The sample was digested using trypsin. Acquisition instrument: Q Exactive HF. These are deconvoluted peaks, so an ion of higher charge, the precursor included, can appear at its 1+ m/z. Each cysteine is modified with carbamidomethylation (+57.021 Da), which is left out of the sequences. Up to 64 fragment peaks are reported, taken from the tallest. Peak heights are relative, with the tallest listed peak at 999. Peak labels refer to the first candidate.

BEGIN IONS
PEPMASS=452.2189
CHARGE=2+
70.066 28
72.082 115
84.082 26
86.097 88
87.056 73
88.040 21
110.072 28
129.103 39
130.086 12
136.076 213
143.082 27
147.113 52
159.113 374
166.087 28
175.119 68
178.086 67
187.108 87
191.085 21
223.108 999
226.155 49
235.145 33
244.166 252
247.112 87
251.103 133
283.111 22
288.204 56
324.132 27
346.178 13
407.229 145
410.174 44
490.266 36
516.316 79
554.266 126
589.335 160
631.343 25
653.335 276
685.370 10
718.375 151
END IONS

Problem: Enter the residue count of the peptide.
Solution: 7 residues long.

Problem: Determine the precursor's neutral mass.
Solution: Neutral mass: 902.423 Da; formula: (m/z − 1.00728) × 2.

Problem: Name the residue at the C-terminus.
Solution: K (lysine).

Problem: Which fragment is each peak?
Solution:
mz,ion
147.113,y_1 +K
244.166,y_2 +P
407.229,y_3 +Y
554.266,y_4 +M(+15.99)
653.335,y_5 +V
251.103,b_2 +SY
129.103,y_1-H2O
130.086,y_1-NH3
226.155,y_2-H2O
490.266,y_4-CH4SO
589.335,y_5-CH4SO
223.108,a_2
247.112,int. VM(+15.99)
410.174,int. YVM(+15.99)
70.066,imm(P)
72.082,imm(V)
84.082,imm(K-NH3)
136.076,imm(Y)

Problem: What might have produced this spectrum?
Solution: SYVM(+15.99)YPK
Assignment confidence: confident, 99%

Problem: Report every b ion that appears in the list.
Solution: b2.